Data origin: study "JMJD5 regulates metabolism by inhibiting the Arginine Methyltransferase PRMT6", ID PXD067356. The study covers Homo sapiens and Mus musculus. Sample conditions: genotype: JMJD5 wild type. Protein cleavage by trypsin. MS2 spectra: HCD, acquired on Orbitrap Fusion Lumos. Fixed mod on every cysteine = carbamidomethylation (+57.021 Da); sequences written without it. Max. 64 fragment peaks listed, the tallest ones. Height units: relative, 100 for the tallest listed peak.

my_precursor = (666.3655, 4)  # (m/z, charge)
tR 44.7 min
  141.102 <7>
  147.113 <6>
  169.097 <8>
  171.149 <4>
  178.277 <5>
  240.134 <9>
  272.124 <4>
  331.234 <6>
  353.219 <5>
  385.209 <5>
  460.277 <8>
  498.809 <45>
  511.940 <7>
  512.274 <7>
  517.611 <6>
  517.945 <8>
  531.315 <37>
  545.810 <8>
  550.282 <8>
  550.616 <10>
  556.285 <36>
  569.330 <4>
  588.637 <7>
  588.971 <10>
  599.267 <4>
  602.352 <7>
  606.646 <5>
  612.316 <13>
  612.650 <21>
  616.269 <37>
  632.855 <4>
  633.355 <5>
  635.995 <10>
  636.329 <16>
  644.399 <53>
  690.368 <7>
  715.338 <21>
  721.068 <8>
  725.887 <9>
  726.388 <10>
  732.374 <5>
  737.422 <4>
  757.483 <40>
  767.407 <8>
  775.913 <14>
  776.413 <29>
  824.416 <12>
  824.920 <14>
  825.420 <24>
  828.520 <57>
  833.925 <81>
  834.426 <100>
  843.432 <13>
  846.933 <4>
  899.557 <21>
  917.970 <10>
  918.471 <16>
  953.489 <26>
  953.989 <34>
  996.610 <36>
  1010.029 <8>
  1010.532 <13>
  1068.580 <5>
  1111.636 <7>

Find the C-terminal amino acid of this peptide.
Lysine, written K.

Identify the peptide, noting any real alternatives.
RSEQDVKPKPVDATDPAALIAEALK, high, 99%

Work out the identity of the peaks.
y1 +K at 147.113, y3 +AL at 331.234, y4 +E at 460.277, y5 +A at 531.315, y6 +I at 644.399, y7 +L at 757.483, y8 +A at 828.520, y9 +A at 899.557, y10 +P at 996.610, y10^2+ at 498.809, y11 +D at 1111.636, b5 at 616.269, b6 +V at 715.338, b7 +K at 843.432, b9 +PK at 1068.580, b11^2+ +PV at 632.855, b12^2+ +D at 690.368, b13^2+ +A at 725.887, b14^2+ +T at 776.413, b14^3+ at 517.945, b15^2+ +D at 833.925, b15^3+ at 556.285, b16^3+ +P at 588.637, b17^2+ +A at 917.970, b17^3+ at 612.316, b18^2+ +A at 953.489, b18^3+ at 635.995, b19^2+ +L at 1010.029, y13-18^2+ at 633.355, b7-18 at 825.420, b14-18^2+ at 767.407, b15-18^2+ at 824.920, PA-28 internal at 141.102, PA internal at 169.097, PAA internal at 240.134, AEA internal at 272.124, PAAL internal at 353.219, IAEA internal at 385.209, PVDATD internal at 599.267, b16^3+ M+1 at 588.971, b17^3+ M+1 at 612.650, b18^3+ M+1 at 636.329, b13^2+ M+1 at 726.388, b15^2+ M+1 at 834.426, b17^2+ M+1 at 918.471, b18^2+ M+1 at 953.989, b19^2+ M+1 at 1010.532

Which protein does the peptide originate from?
Mitochondrial fission regulator 1 (MTFR1, Q15390, Homo sapiens), residues 255 to 279.